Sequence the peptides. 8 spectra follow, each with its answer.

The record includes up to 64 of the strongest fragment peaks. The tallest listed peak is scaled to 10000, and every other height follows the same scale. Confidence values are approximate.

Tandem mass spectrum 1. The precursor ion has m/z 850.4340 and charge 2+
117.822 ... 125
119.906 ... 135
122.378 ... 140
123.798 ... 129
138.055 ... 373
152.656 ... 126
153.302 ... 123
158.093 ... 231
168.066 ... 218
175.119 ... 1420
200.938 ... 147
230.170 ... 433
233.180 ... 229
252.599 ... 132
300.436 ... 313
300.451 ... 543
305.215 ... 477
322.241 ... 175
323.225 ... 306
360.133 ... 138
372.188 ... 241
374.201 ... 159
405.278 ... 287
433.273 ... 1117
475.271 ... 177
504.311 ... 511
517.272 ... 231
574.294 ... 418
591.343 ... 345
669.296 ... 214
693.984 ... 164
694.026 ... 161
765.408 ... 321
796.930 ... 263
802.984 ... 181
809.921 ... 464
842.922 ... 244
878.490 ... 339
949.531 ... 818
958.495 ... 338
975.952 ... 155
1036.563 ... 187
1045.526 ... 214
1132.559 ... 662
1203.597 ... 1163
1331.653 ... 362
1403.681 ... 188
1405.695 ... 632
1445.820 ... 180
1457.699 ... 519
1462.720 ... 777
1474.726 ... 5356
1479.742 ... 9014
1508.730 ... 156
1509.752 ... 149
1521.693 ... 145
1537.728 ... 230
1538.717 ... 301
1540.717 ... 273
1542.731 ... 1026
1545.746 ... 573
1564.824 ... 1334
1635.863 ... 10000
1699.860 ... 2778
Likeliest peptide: [+304.2071]-QASSSLASM[+15.9949]NVER
P(correct): 0.90
Close rivals: none
Fragment annotation: y1-17 (158.093), y1 (175.119), cleaved tag (305.215), a1 (405.278), b1 (433.273), b2 (504.311), y4 (517.272), b3 (591.343), b5 (765.408), b6 (878.490), b7 (949.531), y9-64 (958.495), b8 (1036.563), y10-64 (1045.526), y11-64 (1132.559), y12-64 (1203.597), b12-17 (1508.730), p (1699.860)

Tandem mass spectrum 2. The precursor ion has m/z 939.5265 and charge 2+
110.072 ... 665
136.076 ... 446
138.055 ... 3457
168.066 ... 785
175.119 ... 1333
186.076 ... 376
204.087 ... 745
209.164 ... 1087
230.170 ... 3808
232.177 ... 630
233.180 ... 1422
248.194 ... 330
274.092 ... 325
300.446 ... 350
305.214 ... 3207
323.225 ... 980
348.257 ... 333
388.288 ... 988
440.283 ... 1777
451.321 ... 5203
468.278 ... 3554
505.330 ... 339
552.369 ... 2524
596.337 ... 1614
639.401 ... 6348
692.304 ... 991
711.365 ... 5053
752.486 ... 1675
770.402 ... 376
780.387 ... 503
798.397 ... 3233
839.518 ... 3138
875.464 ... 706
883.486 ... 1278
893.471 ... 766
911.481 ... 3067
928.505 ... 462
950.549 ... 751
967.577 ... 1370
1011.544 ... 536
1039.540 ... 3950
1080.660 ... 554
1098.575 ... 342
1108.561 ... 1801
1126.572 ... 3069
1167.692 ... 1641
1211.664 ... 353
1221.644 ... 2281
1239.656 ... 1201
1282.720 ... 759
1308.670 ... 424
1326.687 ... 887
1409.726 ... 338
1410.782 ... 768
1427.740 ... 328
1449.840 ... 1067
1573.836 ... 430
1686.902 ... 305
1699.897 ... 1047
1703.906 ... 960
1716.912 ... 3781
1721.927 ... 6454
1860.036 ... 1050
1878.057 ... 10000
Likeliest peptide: [+304.2071]-YQDSLQSISTK[+304.2071]
P(correct): 0.99
Close rivals: none
Fragment annotation: Y immonium (136.076), cleaved tag (305.214), a1 (440.283), y1 (451.321), b1 (468.278), y2 (552.369), b2 (596.337), y3 (639.401), b3 (711.365), y4 (752.486), a4 (770.402), b4-18 (780.387), b4 (798.397), y5 (839.518), a5 (883.486), b5-18 (893.471), b5 (911.481), y6-17 (950.549), y6 (967.577), a6 (1011.544), b6 (1039.540), y7 (1080.660), a7 (1098.575), b7-18 (1108.561), b7 (1126.572), y8 (1167.692), a8 (1211.664), b8-18 (1221.644), b8 (1239.656), y9 (1282.720), b9-18 (1308.670), b9 (1326.687), b10-18 (1409.726), y10 (1410.782), b10 (1427.740), p (1878.057)

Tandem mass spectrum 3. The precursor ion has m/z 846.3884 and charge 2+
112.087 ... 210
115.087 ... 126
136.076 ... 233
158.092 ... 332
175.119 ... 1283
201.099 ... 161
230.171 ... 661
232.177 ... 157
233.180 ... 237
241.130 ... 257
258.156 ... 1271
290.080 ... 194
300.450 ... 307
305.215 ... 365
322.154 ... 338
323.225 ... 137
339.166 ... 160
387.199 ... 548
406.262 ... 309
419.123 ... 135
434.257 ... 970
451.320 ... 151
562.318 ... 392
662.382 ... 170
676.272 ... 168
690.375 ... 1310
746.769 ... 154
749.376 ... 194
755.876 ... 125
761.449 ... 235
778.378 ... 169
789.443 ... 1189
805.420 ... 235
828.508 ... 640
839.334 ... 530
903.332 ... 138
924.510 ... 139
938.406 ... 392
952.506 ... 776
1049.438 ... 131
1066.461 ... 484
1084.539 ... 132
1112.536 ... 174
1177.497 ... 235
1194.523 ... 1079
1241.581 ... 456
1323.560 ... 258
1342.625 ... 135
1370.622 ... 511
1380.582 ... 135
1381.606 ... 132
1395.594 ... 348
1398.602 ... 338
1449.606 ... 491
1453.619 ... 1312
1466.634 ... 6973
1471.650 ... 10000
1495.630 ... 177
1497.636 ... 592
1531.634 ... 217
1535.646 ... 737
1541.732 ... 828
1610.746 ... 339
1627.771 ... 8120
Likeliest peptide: [+304.2071]-EQQVYC[+57.0215]EEM[+15.9949]R
P(correct): 0.99
Close rivals: none
Fragment annotation: R-17 immonium (112.087), Y immonium (136.076), y1-17 (158.092), y1 (175.119), y2-64 (258.156), cleaved tag (305.215), y2 (322.154), y3-64 (387.199), a1 (406.262), b1 (434.257), b2 (562.318), a3 (662.382), y5-64 (676.272), b3 (690.375), a4 (761.449), b4 (789.443), y6-64 (839.334), y6 (903.332), a5 (924.510), y7-64 (938.406), b5 (952.506), y8-64 (1066.461), a6 (1084.539), b6 (1112.536), y9-64 (1194.523), b7 (1241.581), a8 (1342.625), b8 (1370.622)

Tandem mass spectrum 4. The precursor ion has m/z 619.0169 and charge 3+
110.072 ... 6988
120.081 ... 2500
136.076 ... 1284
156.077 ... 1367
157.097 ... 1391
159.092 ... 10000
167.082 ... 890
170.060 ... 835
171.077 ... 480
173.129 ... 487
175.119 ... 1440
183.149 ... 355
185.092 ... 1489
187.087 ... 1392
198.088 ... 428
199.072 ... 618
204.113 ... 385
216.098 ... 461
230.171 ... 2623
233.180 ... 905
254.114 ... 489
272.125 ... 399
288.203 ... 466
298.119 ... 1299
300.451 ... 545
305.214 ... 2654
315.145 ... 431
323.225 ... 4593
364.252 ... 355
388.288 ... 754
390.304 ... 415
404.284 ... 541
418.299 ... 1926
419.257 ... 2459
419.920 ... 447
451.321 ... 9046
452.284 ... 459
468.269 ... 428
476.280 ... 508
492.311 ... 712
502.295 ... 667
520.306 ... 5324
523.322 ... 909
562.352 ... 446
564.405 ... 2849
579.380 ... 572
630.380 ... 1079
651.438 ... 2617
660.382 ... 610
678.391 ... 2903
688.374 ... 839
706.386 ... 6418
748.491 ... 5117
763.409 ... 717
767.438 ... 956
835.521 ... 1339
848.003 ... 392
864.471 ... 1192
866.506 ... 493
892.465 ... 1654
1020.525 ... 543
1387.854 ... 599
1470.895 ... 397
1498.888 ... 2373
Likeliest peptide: [+304.2071]-NTWWQSPSIK[+304.2071]
P(correct): 0.99
Close rivals: none
Fragment annotation: internal SP-28 (157.097), W immonium (159.092), internal SP-18 (167.082), internal SP (185.092), internal QS-18 (198.088), internal QS (216.098), internal SPS-18 (254.114), internal SPS (272.125), cleaved tag (305.214), internal WQ (315.145), b1 (419.257), y1 (451.321), a2 (492.311), b2-18 (502.295), b2 (520.306), y2 (564.405), y3 (651.438), a3 (678.391), b3-18 (688.374), b3 (706.386), y4 (748.491), y5 (835.521), a4 (864.471), b4 (892.465), b5 (1020.525)

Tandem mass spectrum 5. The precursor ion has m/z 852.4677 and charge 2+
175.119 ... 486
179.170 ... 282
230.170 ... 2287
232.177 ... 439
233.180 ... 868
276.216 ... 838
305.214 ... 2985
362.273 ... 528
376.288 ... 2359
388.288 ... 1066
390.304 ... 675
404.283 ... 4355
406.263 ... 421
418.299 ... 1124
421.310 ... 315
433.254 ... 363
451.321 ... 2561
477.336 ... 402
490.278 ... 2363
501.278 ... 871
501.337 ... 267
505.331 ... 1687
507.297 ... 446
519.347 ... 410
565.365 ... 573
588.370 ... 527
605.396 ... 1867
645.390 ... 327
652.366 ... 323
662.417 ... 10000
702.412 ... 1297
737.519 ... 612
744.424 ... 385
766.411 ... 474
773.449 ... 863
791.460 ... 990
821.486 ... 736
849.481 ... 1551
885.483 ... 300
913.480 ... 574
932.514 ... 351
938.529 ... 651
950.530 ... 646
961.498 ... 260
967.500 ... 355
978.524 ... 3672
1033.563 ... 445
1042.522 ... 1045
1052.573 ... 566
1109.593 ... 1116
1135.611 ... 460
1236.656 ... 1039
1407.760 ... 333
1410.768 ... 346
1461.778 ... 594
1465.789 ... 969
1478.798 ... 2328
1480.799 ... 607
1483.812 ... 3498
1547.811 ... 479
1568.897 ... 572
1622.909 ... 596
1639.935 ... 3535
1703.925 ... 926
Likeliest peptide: [+304.2071]-VTM[+15.9949]NFEPNK[+304.2071]
P(correct): 0.99
Close rivals: none
Fragment annotation: cleaved tag (305.214), a1 (376.288), b1 (404.283), y1 (451.321), a2 (477.336), b2 (505.331), y2 (565.365), b3-64 (588.370), y3-17 (645.390), b3 (652.366), y3 (662.417), b4-64 (702.412), b4 (766.411), y4-18 (773.449), y4 (791.460), b5-64 (849.481), a5 (885.483), b5 (913.480), y5 (938.529), b6-64 (978.524), b6 (1042.522), y6 (1052.573), y7-64 (1135.611), y8-64 (1236.656), p (1703.925)

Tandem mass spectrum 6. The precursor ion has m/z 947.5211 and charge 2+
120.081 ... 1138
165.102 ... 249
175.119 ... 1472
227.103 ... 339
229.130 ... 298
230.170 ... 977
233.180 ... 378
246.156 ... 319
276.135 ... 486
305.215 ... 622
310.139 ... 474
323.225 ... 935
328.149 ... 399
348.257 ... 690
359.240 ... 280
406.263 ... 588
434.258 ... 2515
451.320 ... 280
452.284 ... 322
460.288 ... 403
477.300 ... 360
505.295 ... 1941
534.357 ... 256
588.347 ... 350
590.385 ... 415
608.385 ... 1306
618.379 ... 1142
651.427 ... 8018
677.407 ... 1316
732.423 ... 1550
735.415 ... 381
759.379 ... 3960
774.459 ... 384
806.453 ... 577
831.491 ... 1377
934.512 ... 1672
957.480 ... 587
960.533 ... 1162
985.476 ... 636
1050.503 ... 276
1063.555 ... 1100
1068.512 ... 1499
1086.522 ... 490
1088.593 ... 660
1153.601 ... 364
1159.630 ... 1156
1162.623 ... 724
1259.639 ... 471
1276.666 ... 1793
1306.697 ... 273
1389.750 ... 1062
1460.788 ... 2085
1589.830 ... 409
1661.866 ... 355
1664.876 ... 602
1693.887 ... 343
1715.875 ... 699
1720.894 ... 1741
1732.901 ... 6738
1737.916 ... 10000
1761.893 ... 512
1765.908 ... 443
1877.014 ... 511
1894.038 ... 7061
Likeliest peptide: [+304.2071]-EAINVEQAFQTIAR
P(correct): 0.99
Close rivals: none
Fragment annotation: F immonium (120.081), y1 (175.119), y2-17 (229.130), y2 (246.156), cleaved tag (305.215), y3 (359.240), a1 (406.263), b1 (434.258), y4 (460.288), a2 (477.300), b2 (505.295), y5 (588.347), a3 (590.385), b3 (618.379), b4 (732.423), y6 (735.415), y7 (806.453), b5 (831.491), y8 (934.512), b6 (960.533), y9 (1063.555), b7 (1088.593), b8 (1159.630), y10 (1162.623), y11-17 (1259.639), y11 (1276.666), b9 (1306.697), y12 (1389.750), y13 (1460.788), p (1894.038)

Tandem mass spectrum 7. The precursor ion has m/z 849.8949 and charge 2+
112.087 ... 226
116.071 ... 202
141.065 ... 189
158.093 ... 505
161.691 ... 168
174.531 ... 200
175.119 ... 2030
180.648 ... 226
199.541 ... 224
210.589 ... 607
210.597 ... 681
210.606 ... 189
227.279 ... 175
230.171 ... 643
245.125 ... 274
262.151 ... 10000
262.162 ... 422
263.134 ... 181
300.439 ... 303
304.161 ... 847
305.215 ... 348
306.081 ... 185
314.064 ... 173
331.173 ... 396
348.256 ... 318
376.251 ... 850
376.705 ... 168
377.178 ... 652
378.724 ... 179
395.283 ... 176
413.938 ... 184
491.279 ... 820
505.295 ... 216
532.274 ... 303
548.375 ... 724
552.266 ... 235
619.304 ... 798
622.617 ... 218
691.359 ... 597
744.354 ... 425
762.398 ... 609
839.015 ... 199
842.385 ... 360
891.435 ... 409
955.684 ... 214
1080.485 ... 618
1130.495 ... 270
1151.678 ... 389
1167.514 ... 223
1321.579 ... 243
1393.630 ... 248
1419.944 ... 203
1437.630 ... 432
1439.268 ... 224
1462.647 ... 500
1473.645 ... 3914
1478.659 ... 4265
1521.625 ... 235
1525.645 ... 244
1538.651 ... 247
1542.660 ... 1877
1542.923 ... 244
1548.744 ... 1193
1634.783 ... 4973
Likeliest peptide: [+304.2071]-AEQEEM[+15.9949]EVEER
P(correct): 0.90
Close rivals: none
Fragment annotation: R-17 immonium (112.087), y1-17 (158.093), y1 (175.119), y2 (304.161), cleaved tag (305.215), a1 (348.256), b1 (376.251), b2 (505.295), y4 (532.274), y6-64 (744.354), b4 (762.398), b5 (891.435), y9-64 (1130.495), b7 (1167.514)

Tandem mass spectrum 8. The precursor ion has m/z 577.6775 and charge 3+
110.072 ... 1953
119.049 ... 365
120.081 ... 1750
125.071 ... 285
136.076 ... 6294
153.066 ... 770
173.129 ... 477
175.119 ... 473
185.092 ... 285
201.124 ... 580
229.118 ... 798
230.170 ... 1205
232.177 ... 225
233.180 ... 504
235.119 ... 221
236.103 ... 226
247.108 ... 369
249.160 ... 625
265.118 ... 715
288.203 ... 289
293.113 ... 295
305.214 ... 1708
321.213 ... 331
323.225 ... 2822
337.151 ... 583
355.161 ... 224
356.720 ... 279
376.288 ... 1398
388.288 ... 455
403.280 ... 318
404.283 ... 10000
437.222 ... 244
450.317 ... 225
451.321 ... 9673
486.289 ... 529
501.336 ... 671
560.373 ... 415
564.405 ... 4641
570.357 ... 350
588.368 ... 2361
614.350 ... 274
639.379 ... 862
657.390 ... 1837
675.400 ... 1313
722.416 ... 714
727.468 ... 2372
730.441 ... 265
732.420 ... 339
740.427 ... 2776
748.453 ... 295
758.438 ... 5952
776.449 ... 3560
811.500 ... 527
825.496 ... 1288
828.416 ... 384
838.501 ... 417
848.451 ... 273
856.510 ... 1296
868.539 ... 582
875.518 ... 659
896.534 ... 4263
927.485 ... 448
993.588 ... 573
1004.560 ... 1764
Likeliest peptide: [+304.2071]-VPSSTVEYLK[+304.2071]
P(correct): 0.99
Close rivals: none
Fragment annotation: Y immonium (136.076), internal TV-28 (173.129), internal PS (185.092), internal TV (201.124), internal VE (229.118), internal EY-28 (265.118), internal EY (293.113), cleaved tag (305.214), a1 (376.288), b1 (404.283), y1 (451.321), b2 (501.336), a3 (560.373), y2 (564.405), b3-18 (570.357), b3 (588.368), b4-18 (657.390), b4 (675.400), y3 (727.468), a5 (748.453), b5-18 (758.438), b5 (776.449), y4-18 (838.501), y4 (856.510), b6 (875.518), b7 (1004.560)

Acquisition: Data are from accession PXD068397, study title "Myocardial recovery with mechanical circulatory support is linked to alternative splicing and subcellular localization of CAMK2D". The sample under study is from Homo sapiens. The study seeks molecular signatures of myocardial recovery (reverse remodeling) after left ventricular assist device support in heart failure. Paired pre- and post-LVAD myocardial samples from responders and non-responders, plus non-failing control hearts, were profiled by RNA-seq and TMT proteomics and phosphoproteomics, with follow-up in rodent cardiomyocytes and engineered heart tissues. Digest: trypsin. Mass spectrometer: Q Exactive HF-X. Processing: isotope clusters collapsed and converted to charge 1; other peaks left as measured.